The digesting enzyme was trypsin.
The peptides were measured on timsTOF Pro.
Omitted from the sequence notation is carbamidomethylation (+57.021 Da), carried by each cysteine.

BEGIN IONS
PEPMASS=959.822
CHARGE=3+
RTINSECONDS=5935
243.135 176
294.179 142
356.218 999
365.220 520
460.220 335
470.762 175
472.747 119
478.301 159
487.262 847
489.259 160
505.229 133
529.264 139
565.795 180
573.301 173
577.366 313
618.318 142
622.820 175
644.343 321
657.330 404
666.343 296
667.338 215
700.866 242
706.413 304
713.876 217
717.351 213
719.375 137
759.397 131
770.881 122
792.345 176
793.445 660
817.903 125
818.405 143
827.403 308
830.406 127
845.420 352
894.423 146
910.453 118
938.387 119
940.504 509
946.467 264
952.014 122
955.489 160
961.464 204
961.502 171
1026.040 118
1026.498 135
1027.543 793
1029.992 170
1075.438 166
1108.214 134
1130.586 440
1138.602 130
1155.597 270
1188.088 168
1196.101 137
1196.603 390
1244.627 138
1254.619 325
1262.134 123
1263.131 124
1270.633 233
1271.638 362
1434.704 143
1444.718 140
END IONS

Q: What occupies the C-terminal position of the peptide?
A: K (lysine).

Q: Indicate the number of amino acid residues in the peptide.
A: It contains 25 residues.

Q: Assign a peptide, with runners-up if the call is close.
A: FLEMPSLKLANSLYDQSFSEVLAFK
Posterior probability: 0.90
Not ruled out: none close

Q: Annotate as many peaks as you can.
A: y2 at 294.18, y3 at 365.22, y8++ at 470.76, y4 at 478.30, y5 at 577.37, b12++ at 666.34, y6 at 706.41, y12++ at 717.35, y7 at 793.45, b7 at 818.41, y8 at 940.50, y9 at 1027.54, y20++ at 1130.59, y10 at 1155.60, y22++ at 1244.63, y11 at 1270.63, y11 isotope at 1271.64

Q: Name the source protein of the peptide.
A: Protein-serine/threonine kinase (BJG266_LOCUS24050, A0A814SS38, Adineta steineri), residues 68 to 92.

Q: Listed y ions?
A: y2, y3, y4, y5, y6, y7, y8, y9, y10, y11, y12, y20 and y22.

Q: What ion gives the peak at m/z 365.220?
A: m/z 365.220 is y3: the last 3 residues (AFK), charge 1+.